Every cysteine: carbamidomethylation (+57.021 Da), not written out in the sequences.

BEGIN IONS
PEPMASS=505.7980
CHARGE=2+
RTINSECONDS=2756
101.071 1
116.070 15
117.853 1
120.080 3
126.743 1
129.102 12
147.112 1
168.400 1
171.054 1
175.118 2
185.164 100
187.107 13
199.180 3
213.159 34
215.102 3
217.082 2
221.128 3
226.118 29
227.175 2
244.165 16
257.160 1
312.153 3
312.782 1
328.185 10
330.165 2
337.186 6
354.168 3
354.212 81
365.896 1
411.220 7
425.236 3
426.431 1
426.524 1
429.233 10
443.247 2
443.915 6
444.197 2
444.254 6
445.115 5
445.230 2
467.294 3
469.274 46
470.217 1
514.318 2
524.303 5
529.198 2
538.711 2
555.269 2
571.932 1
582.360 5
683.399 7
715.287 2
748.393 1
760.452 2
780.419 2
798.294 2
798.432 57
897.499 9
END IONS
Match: LVDTLPQKP
Confidence: 0.99
Mods: none
Formula: C46H79N11O14
Calculated monoisotopic mass: 1009.5808 Da
Mass error: +0.6 ppm
Cleavages seen: 7 of 8
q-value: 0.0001
Taxon: Homo sapiens
Residues whose order the peaks leave open: P6-Q7
Peak identities: 116.070 (y1), 244.165 (y2), 469.274 (y4), 582.360 (y5), 683.399 (y6), 798.432 (y7), 897.499 (y8), 213.159 (b2), 328.185 (b3), 429.233 (b4), 354.212 (y3-H2O), 780.419 (y7-H2O), 411.220 (b4-H2O), 524.303 (b5-H2O), 185.164 (a2), 187.107 (int(VD-CO)), 215.102 (int(VD)), 217.082 (int(DT)), 226.118 (int(PQ)), 257.160 (int(QK)), 312.153 (int(DTL-H2O)), 330.165 (int(DTL)), 467.294 (int(LPQK)), 101.071 (imm(Q))

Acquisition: Source organism: Homo sapiens. Digest: trypsin. Mass spectrometer: Q Exactive. Fragmentation method: HCD.